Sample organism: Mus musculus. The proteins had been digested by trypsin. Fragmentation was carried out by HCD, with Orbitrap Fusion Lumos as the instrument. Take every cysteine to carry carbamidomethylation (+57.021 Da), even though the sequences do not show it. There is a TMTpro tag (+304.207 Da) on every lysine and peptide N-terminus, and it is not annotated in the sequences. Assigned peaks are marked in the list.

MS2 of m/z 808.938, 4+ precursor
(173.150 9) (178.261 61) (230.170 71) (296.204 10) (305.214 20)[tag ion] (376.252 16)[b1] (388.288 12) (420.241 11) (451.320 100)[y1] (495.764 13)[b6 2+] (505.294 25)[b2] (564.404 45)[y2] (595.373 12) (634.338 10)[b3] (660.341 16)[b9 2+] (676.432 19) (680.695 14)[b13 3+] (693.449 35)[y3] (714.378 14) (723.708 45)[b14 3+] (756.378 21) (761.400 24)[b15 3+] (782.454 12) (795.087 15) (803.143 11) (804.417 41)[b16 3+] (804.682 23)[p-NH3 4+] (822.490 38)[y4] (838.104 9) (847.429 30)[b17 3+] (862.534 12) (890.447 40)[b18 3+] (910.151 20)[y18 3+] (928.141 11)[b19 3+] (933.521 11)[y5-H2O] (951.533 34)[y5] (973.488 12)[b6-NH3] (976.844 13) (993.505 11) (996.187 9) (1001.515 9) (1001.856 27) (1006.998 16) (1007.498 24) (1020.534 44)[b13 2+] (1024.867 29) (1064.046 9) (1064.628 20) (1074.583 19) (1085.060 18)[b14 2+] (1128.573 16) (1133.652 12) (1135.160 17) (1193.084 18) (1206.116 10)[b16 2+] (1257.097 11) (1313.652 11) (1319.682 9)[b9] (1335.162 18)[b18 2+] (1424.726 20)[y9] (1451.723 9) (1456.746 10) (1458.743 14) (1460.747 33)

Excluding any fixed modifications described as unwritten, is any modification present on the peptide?
None.

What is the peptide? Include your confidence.
1) AEERAELSEGKCAELEEELK, 99%

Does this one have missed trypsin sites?
n = 2; after R4 and K11.

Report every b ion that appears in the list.
b1, b2, b3, b6, b9, b13, b14, b15, b16, b17, b18 and b19.

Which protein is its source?
Tropomyosin alpha-1 chain (Tpm1, P58771), residues 179 to 198.

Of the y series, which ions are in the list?
y1, y2, y3, y4, y5, y9 and y18.